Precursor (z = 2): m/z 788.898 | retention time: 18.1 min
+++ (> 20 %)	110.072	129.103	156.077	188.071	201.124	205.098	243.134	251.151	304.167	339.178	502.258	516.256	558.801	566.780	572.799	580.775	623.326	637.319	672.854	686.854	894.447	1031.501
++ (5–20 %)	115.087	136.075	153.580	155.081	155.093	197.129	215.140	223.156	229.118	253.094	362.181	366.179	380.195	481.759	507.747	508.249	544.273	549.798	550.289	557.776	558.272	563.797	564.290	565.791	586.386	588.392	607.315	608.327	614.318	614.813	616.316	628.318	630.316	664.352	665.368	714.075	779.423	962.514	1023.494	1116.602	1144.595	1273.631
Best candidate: (-17.03)-QARPTKNDHIEVW (secure, 99%)
Elemental formula: C70H105N21O21
Intensity explained: 58%
Cleavages seen: 8 of 12
Species: Nitrospira moscoviensis
Precursor neutral mass: 1575.781 Da
Residues the ladder does not order: Q1-R3, P4-K6
Fragment matches:
* 110.072 = imm(H)
* 155.081 = a2
* 201.124 = EV-CO internal
* 205.098 = y1
* 215.140 = IE-CO internal
* 223.156 = HI-CO internal
* 229.118 = EV internal
* 243.134 = IE internal
* 251.151 = HI internal
* 253.094 = DH internal
* 304.167 = y2
* 339.178 = b3
* 362.181 = HIE-H2O internal
* 366.179 = DHI internal
* 380.195 = HIE internal
* 507.747 = b9-NH3++
* 508.249 = b9-NH3++ iso1
* 516.256 = b9++
* 563.797 = b10-H2O++
* 564.290 = b10-NH3++
* 572.799 = b10++
* 628.318 = b11-H2O++
* 637.319 = b11++
* 665.368 = b6
* 686.854 = b12++
* 779.423 = b7
* 894.447 = b8
* 1023.494 = y8-NH3
* 1031.501 = b9
* 1144.595 = b10
* 1273.631 = b11

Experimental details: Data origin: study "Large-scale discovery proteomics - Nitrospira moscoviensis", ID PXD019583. The sample material stems from Nitrospira moscoviensis. The sample: strain: M-1; genome: NZ_CP011801.1; material: cells; medium: NOB mineral salts medium with nitrite; setting: membrane bioreactor, steady state; extract: membrane protein fraction (DDM solubilised). Protease: chymotrypsin. Acquisition was done on Q Exactive.